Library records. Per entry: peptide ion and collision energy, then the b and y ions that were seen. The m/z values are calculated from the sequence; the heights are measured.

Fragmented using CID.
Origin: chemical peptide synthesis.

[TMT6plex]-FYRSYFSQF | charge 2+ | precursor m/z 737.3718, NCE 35
    294.14 = 18 [y(2)]
    377.24 = 91 [b(1)]
    381.18 = 18 [y(3)]
    392.22 = 54 [b(4)++]
    473.75 = 91 [b(5)++]
    528.25 = 18 [y(4)]
    540.30 = 73 [b(2)]
    547.29 = 145 [b(6)++]
    590.80 = 254 [b(7)++]
    654.83 = 999 [b(8)++]
    691.31 = 36 [y(5)]
    696.40 = 91 [b(3)]
    783.44 = 36 [b(4)]
    934.44 = 54 [y(7)]
    946.50 = 73 [b(5)]
    1093.57 = 164 [b(6)]
    1097.51 = 182 [y(8)]
    1180.60 = 127 [b(7)]
    1308.66 = 36 [b(8)]

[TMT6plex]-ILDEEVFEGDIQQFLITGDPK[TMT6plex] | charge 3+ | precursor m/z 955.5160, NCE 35
    343.25 = 20 [b(1)]
    376.28 = 70 [y(1)]
    456.34 = 20 [b(2)]
    473.33 = 999 [y(2)]
    571.37 = 20 [b(3)]
    588.36 = 140 [y(3)]
    645.38 = 380 [y(4)]
    700.41 = 20 [b(4)]
    746.42 = 390 [y(5)]
    802.45 = 20 [y(12)++]
    829.45 = 40 [b(5)]
    830.96 = 20 [y(13)++]
    859.51 = 140 [y(6)]
    895.48 = 30 [y(14)++]
    928.52 = 190 [b(6)]
    972.59 = 60 [y(7)]
    1075.59 = 100 [b(7)]
    1119.66 = 30 [y(8)]
    1147.59 = 10 [y(18)++]
    1204.63 = 120 [b(8)]
    1261.65 = 20 [b(9)]
    1375.78 = 10 [y(10)]
    1376.68 = 60 [b(10)]
    1489.76 = 140 [b(11)]
    1617.82 = 60 [b(12)]
    1745.88 = 40 [b(13)]
    1892.95 = 30 [b(14)]

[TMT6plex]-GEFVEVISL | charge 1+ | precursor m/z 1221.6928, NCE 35
    416.23 = 50 [b(2)]
    563.30 = 110 [b(3)]
    662.37 = 180 [b(4)]
    791.41 = 679 [b(5)]
    890.48 = 949 [b(6)]
    1003.57 = 999 [b(7)]
    1090.60 = 340 [b(8)]

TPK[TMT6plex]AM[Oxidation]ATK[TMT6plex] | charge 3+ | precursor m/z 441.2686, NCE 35
    199.11 = 25 [b(2)]
    278.69 = 225 [b(3)++]
    314.21 = 275 [b(4)++]
    348.20 = 175 [y(4)++]
    376.28 = 300 [y(1)]
    383.72 = 225 [y(5)++]
    387.72 = 300 [b(5)++]
    423.24 = 425 [b(6)++]
    473.77 = 75 [b(7)++]
    477.32 = 699 [y(2)]
    548.36 = 999 [y(3)]
    556.37 = 175 [b(3)]
    562.35 = 200 [y(6)++]
    627.40 = 150 [b(4)]
    695.40 = 100 [y(4)]

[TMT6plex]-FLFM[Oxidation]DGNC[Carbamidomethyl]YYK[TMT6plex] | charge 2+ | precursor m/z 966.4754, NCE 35
    376.28 = 115 [y(1)]
    377.24 = 154 [b(1)]
    490.32 = 192 [b(2)]
    539.34 = 115 [y(2)]
    637.39 = 192 [b(3)]
    702.40 = 77 [y(3)]
    721.82 = 19 [y(9)++]
    784.43 = 38 [b(4)]
    862.43 = 77 [y(4)]
    899.45 = 307 [b(5)]
    976.48 = 38 [y(5)]
    1033.50 = 999 [y(6)]
    1070.52 = 38 [b(7)]
    1148.52 = 154 [y(7)]
    1230.55 = 19 [b(8)]
    1295.56 = 58 [y(8)]
    1393.61 = 38 [b(9)]
    1442.63 = 77 [y(9)]
    1555.71 = 58 [y(10)]
    1556.68 = 96 [b(10)]

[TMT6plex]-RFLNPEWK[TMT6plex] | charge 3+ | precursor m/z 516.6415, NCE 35
    193.64 = 30 [b(1)++]
    267.17 = 30 [b(2)++]
    323.72 = 50 [b(3)++]
    376.28 = 320 [y(1)]
    380.74 = 420 [b(4)++]
    386.27 = 100 [b(1)]
    394.73 = 190 [y(4)++]
    429.26 = 130 [b(5)++]
    493.78 = 999 [b(6)++]
    533.34 = 20 [b(2)]
    562.36 = 959 [y(2)]
    586.82 = 140 [b(7)++]
    646.42 = 40 [b(3)]
    691.40 = 130 [y(3)]
    760.47 = 210 [b(4)]
    788.45 = 300 [y(4)]
    902.49 = 20 [y(5)]
    986.56 = 70 [b(6)]
    1015.58 = 10 [y(6)]

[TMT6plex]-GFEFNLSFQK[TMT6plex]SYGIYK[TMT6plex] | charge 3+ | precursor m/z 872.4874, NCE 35
    287.19 = 50 [b(1)]
    376.28 = 290 [y(1)]
    434.26 = 120 [b(2)]
    539.34 = 529 [y(2)]
    563.30 = 420 [b(3)]
    652.42 = 170 [y(3)]
    658.90 = 170 [y(7)++]
    709.44 = 589 [y(4)]
    710.37 = 350 [b(4)]
    722.93 = 280 [y(8)++]
    796.47 = 300 [y(9)++]
    824.41 = 330 [b(5)]
    828.96 = 999 [b(10)++]
    839.98 = 709 [y(10)++]
    896.52 = 160 [y(11)++]
    937.50 = 290 [b(6)]
    954.01 = 529 [b(12)++]
    959.54 = 450 [y(6)]
    982.52 = 500 [b(13)++]
    1024.53 = 220 [b(7)]
    1027.08 = 669 [y(13)++]
    1039.06 = 699 [b(14)++]
    1091.60 = 230 [y(14)++]
    1120.59 = 160 [b(15)++]
    1165.14 = 110 [y(15)++]
    1171.60 = 80 [b(8)]
    1299.66 = 140 [b(9)]
    1316.80 = 170 [y(7)]
    1444.86 = 50 [y(8)]
    1591.92 = 30 [y(9)]
    1656.92 = 30 [b(10)]
    1678.96 = 40 [y(10)]
    1743.95 = 20 [b(11)]
    1792.04 = 10 [y(11)]
    1906.08 = 20 [y(12)]

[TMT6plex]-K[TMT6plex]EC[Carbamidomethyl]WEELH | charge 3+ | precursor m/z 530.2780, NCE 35
    156.08 = 70 [y(1)]
    269.16 = 70 [y(2)]
    358.74 = 30 [b(2)++]
    398.20 = 10 [y(3)]
    438.75 = 20 [b(3)++]
    596.32 = 120 [b(5)++]
    660.84 = 799 [b(6)++]
    716.47 = 80 [b(2)]
    717.38 = 999 [b(7)++]